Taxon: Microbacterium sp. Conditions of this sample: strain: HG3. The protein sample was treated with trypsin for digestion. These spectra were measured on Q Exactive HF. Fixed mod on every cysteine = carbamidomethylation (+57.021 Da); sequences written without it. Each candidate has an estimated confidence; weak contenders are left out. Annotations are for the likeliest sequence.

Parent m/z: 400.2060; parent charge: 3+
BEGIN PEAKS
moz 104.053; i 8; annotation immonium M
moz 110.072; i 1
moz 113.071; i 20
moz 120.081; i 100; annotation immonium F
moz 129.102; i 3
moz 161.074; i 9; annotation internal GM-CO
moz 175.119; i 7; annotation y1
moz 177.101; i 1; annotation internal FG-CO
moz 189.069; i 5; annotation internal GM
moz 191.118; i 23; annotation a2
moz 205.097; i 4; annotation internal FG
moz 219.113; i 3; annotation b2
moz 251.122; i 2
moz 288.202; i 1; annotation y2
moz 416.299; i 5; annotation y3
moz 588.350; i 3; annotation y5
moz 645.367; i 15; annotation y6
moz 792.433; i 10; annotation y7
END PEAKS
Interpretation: AFGMFGGDKLR
Confidence: high
Elemental formula: C54H83N15O14S
Theoretical neutral mass: 1197.5965 Da
Matched intensity: 88%
Bonds covered: 7 of 10
Observed mass: 1197.596 Da